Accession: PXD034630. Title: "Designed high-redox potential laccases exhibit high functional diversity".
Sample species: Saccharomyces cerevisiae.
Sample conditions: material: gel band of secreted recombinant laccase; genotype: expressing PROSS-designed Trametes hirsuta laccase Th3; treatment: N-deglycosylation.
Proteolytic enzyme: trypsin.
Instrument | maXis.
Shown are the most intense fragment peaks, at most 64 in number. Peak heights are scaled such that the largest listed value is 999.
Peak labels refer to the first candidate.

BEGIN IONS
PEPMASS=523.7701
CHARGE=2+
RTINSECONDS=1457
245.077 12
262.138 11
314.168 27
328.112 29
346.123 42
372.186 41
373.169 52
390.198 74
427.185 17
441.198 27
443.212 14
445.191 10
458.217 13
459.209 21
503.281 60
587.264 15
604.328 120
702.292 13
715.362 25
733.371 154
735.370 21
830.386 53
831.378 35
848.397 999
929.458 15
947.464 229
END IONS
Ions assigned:
* 245.077 = int(N[Deamidated]E)
* 262.138 = y(2)
* 314.168 = b(3)
* 328.112 = int(N[Deamidated]ET-H2O)
* 346.123 = int(N[Deamidated]ET)
* 372.186 = y(3)-H2O
* 373.169 = y(3)-NH3
* 390.198 = y(3)
* 443.212 = b(4)
* 445.191 = int(VN[Deamidated]ET)
* 459.209 = int(N[Deamidated]ETI)
* 503.281 = y(4)
* 604.328 = y(5)
* 715.362 = y(6)-H2O
* 733.371 = y(6)
* 830.386 = y(7)-H2O
* 831.378 = y(7)-NH3
* 848.397 = y(7)
* 929.458 = y(8)-H2O
* 947.464 = y(8)
First choice: VVN[Deamidated]ETIQDK [near certain]
Formula: C44H75N11O18 | Calculated monoisotopic mass: 1045.5292 Da | Share of listed intensity explained: 95% | Bond coverage: 7 of 8 | Stretches of unproven order: D8-K9